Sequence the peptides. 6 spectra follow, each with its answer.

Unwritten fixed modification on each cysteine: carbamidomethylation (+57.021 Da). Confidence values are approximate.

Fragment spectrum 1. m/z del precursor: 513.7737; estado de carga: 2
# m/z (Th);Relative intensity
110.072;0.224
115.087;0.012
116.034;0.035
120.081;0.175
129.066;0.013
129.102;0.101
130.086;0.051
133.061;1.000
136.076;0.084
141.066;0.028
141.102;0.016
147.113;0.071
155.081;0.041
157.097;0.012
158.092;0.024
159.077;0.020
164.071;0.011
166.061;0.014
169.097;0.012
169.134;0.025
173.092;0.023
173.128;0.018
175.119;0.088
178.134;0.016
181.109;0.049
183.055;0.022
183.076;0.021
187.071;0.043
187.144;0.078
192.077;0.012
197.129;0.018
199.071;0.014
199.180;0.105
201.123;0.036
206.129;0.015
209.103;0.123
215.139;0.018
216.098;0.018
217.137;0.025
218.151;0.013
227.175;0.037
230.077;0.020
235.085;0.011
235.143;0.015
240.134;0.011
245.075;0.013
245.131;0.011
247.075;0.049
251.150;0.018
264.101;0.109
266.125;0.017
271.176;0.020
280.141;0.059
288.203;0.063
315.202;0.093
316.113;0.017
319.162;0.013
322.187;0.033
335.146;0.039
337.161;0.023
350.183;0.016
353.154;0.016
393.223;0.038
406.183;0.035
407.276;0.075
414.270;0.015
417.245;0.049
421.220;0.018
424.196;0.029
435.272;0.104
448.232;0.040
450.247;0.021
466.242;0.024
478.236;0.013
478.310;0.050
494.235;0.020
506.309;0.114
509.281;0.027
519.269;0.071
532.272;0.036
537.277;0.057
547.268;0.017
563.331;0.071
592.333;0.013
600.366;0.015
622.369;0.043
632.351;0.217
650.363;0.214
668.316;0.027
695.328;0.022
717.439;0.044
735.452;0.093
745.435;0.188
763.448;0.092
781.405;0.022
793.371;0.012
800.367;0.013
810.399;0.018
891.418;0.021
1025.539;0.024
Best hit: LIAHAGSLMN - 99%
Annotated peaks: 133.061 [y1]; 264.101 [y2]; 800.367 [y8]; 227.175 [b2]; 435.272 [b4]; 506.309 [b5]; 563.331 [b6]; 650.363 [b7]; 763.448 [b8]; 116.034 [y1-NH3]; 247.075 [y2-NH3]; 448.232 [y9-H2O(2+)]; 632.351 [b7-H2O]; 745.435 [b8-H2O]; 199.180 [a2]; 407.276 [a4]; 478.310 [a5]; 622.369 [a7]; 735.452 [a8]; 129.066 [internal AG]; 173.128 [internal SL-CO]; 181.109 [internal AH-CO]; 201.123 [internal SL]; 209.103 [internal AH]; 216.098 [internal AGS]; 217.137 [internal LM-CO]; 245.131 [internal LM]; 266.125 [internal HAG]; 280.141 [internal AHA]; 322.187 [internal IAH]; 337.161 [internal AHAG]; 393.223 [internal IAHA]; 110.072 [immonium H]

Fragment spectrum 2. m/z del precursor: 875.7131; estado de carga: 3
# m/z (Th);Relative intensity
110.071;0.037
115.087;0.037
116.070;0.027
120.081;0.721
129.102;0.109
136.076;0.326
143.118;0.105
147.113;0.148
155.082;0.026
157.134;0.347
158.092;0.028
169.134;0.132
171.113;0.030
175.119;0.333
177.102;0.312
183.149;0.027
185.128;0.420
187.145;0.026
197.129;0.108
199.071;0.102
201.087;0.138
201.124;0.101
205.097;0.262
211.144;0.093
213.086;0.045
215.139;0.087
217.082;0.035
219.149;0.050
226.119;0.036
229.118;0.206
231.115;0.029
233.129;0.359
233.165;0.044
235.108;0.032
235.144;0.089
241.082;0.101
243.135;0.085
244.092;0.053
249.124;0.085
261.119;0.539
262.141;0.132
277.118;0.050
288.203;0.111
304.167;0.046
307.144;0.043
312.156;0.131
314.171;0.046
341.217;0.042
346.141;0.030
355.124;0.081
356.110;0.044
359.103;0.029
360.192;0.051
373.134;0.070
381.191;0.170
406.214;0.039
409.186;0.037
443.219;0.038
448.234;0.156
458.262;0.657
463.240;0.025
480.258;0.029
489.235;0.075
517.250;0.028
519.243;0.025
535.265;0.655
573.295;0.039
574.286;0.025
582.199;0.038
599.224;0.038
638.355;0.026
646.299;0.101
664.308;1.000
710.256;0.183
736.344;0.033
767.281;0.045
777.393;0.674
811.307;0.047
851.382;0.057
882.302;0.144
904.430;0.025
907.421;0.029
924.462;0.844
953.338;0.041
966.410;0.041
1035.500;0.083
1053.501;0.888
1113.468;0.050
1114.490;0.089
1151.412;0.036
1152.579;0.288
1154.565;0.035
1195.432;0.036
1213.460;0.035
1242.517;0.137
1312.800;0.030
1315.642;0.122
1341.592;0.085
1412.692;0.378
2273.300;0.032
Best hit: LAEEDQTDASEPYVEFIESCLR with an aluminium ion in place of three protons (+23.958 Da) (unlocalised) - 90%
Annotated peaks: 175.119 [y1]; 288.203 [y2]; 448.234 [y3]; 535.265 [y4]; 664.308 [y5]; 777.393 [y6]; 924.462 [y7]; 1053.501 [y8]; 1152.579 [y9]; 1315.642 [y10]; 1412.692 [y11]; 185.128 [b2]; 314.171 [b3]; 443.219 [b4]; 582.199 [b5]; 710.256 [b6]; 811.307 [b7]; 158.092 [y1-NH3]; 517.250 [y4-H2O]; 646.299 [y5-H2O]; 1035.500 [y8-H2O]; 1195.432 [b11-H2O]; 157.134 [a2]; 199.071 [internal TD-H2O]; 201.087 [internal AE]; 201.124 [internal VE-CO]; 215.139 [internal IE-CO]; 217.082 [internal TD]; 229.118 [internal VE]; 243.135 [internal IE]; 249.124 [internal EF-CO]; 277.118 [internal EF]; 360.192 [internal PYV]; 489.235 [internal EPYV]; 519.243 [internal EFIE]; 120.081 [immonium F]; 136.076 [immonium Y]

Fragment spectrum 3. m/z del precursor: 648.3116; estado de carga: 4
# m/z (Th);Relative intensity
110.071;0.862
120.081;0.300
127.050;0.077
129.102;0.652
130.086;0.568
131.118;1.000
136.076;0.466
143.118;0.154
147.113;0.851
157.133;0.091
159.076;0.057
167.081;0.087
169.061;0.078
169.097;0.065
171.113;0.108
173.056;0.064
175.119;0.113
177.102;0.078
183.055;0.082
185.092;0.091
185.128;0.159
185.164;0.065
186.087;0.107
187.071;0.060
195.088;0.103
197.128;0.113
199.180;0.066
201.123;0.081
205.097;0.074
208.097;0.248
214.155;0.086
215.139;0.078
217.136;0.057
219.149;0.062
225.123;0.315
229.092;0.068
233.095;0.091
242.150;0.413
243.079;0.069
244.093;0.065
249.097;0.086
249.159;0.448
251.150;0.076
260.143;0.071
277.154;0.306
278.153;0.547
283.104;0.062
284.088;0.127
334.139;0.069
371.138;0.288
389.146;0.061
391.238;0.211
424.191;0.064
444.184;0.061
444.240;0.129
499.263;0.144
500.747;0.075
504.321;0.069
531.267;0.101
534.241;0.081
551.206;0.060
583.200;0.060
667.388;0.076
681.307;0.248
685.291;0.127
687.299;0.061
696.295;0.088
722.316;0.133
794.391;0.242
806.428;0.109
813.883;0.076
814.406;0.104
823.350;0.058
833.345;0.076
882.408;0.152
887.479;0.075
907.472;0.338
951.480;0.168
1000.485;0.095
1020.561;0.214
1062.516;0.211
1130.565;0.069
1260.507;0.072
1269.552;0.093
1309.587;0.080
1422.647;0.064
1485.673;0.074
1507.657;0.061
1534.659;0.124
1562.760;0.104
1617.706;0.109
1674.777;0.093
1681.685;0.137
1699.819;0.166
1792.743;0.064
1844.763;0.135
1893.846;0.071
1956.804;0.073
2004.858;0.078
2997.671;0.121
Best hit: LQGDANNLHGFEVDQHM(+15.99)YLLMK with an M+1 precursor - 90%
Annotated peaks: 147.113 [y1]; 278.153 [y2]; 391.238 [y3]; 504.321 [y4]; 667.388 [y5]; 951.480 [y7]; 813.883 [y13(2+)]; 882.408 [y14(2+)]; 242.150 [b2]; 129.102 [y1-H2O]; 130.086 [y1-NH3]; 260.143 [y2-H2O]; 887.479 [y7-CH4SO]; 1062.516 [y8-NH3]; 1130.565 [y9-CH4SO]; 1562.760 [y13-CH4SO]; 1699.819 [y14-CH4SO]; 225.123 [b2-NH3]; 696.295 [b7-NH3]; 214.155 [a2]; 244.093 [internal GDA]; 334.139 [internal GFE]; 424.191 [internal M(+15.99)YL]; 110.071 [immonium H]; 120.081 [immonium F]; 136.076 [immonium Y]

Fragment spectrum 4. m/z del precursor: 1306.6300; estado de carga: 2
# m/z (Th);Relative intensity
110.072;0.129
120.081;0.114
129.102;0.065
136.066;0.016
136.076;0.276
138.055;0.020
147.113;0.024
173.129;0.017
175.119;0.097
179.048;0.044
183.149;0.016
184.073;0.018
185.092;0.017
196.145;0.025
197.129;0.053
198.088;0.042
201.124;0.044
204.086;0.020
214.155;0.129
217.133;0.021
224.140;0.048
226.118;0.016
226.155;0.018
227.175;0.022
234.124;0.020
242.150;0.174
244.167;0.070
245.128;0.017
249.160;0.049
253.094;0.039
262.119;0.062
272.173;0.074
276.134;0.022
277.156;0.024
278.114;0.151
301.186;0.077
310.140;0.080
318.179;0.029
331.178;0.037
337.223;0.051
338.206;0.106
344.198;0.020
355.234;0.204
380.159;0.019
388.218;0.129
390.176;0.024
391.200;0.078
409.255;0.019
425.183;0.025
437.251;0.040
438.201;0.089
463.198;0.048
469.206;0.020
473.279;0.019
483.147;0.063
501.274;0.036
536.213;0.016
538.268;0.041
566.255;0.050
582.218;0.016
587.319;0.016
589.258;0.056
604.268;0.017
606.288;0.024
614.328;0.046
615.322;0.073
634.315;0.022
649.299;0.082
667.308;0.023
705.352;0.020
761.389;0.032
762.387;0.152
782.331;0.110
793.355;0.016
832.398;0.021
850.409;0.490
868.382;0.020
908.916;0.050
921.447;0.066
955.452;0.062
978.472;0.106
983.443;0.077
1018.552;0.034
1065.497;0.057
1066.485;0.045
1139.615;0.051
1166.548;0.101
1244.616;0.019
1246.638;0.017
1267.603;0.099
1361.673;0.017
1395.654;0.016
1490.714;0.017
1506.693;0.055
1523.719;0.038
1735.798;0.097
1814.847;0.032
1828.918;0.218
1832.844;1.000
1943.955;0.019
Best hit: SLVHDDDPQLEDLDVTLASEVSGR with an M+2 precursor - 85%
Annotated peaks: 175.119 [y1]; 634.315 [y6]; 705.352 [y7]; 1018.552 [y10]; 1828.918 [y17]; 1943.955 [y18]; 201.124 [b2]; 437.251 [b4]; 667.308 [b6]; 782.331 [b7]; 615.322 [y12-NH3(2+)]; 649.299 [b6-H2O]; 173.129 [a2]; 409.255 [a4]; 110.072 [immonium H]

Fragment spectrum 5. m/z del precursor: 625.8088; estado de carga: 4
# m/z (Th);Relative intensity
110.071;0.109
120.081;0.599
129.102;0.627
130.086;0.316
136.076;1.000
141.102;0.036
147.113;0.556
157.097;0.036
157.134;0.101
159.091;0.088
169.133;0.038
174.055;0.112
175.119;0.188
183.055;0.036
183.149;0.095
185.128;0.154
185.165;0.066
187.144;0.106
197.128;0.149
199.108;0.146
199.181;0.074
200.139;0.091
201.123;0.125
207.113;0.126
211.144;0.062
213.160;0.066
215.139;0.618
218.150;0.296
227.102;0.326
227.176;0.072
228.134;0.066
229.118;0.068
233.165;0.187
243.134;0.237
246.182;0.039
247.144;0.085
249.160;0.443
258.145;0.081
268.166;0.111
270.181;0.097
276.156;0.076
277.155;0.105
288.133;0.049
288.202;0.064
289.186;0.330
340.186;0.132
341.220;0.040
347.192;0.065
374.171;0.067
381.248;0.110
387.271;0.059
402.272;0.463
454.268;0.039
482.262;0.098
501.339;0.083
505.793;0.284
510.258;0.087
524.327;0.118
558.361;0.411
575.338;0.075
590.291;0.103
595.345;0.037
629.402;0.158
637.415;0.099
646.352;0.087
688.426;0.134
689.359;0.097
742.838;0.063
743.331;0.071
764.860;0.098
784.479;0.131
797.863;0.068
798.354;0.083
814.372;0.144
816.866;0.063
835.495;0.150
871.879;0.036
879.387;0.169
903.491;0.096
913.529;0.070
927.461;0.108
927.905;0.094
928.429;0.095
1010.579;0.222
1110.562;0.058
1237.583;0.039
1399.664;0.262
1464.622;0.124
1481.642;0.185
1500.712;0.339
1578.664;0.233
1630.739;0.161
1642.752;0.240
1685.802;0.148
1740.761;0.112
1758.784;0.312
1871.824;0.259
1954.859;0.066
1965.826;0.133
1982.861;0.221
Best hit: YLQQNLIQVFNENDNAGVLAAK with a calcium ion in place of two protons (+37.947 Da) (unlocalised) - 90%
Annotated peaks: 147.113 [y1]; 218.150 [y2]; 289.186 [y3]; 402.272 [y4]; 501.339 [y5]; 558.361 [y6]; 629.402 [y7]; 814.372 [y15(2+)]; 927.461 [y17(2+)]; 277.155 [b2]; 1642.752 [b13]; 1871.824 [b15]; 129.102 [y1-H2O]; 130.086 [y1-NH3]; 200.139 [y2-H2O]; 201.123 [y2-NH3]; 1740.761 [b14-NH3]; 1982.861 [b17-NH3]; 249.160 [a2]; 228.134 [internal AGV]; 270.181 [internal GVL]; 341.220 [internal NLI]; 120.081 [immonium F]; 136.076 [immonium Y]

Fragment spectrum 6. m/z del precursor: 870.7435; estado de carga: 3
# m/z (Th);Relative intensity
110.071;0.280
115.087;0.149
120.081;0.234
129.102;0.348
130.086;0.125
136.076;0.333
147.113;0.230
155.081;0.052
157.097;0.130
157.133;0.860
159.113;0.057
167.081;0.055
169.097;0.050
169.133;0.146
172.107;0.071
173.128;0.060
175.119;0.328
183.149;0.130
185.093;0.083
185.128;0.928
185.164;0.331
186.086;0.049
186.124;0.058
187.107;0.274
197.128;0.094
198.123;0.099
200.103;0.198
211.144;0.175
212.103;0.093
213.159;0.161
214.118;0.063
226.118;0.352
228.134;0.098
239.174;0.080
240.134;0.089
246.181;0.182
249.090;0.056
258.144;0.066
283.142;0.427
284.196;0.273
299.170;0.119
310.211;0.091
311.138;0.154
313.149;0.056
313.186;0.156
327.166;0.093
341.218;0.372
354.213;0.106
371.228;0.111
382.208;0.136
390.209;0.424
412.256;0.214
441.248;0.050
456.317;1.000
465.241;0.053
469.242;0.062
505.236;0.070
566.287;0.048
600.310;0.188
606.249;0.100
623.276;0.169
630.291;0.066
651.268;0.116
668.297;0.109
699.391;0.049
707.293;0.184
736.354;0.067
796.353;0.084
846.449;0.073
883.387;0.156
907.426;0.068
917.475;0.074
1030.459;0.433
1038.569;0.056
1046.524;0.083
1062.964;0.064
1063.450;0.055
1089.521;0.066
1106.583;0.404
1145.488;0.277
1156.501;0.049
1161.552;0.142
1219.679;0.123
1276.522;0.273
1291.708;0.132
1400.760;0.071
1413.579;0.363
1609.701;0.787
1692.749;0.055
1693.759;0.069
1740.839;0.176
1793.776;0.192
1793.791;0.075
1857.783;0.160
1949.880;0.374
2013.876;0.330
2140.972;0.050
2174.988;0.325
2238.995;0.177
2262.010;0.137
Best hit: AIVSPQGVTM(+15.99)PVHMDFSQYDSQR with an M+1 precursor - 99%
Annotated peaks: 175.119 [y1]; 390.209 [y3]; 505.236 [y4]; 668.297 [y5]; 796.353 [y6]; 883.387 [y7]; 1030.459 [y8]; 1145.488 [y9]; 1276.522 [y10]; 1413.579 [y11]; 707.293 [y11(2+)]; 1609.701 [y13]; 1857.783 [y15]; 2013.876 [y17]; 2238.995 [y19]; 185.128 [b2]; 284.196 [b3]; 371.228 [b4]; 907.426 [b17(2+)]; 651.268 [y5-NH3]; 1692.749 [y14-CH4SO]; 1793.791 [y15-CH4SO]; 1949.880 [y17-CH4SO]; 1062.964 [y18-NH3(2+)]; 2174.988 [y19-CH4SO]; 2262.010 [y20-CH4SO]; 157.133 [a2]; 129.102 [internal GV-CO]; 157.097 [internal GV]; 159.113 [internal VS-CO]; 167.081 [internal SP-H2O]; 169.097 [internal VS-H2O]; 169.133 [internal PV-CO]; 185.093 [internal SP]; 185.164 [internal IV-CO]; 186.086 [internal QG]; 187.107 [internal VS]; 197.128 [internal PV]; 198.123 [internal PQ-CO]; 213.159 [internal IV]; 226.118 [internal PQ]; 240.134 [internal GVT-H2O]; 249.090 [internal TM(+15.99)]; 258.144 [internal GVT]; 313.149 [internal SPQ]; 382.208 [internal PQGV]; 630.291 [internal PQGVTM(+15.99)]; 110.071 [immonium H]; 120.081 [immonium F]; 136.076 [immonium Y]; 1693.759 [y14-CH4SO isotope]

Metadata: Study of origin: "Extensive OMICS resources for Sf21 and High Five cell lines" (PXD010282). The study's record names Spodoptera frugiperda and Trichoplusia ni. The enzyme used for digestion was trypsin. Fragment peaks have been charge-reduced to 1+ wherever their charge could be determined.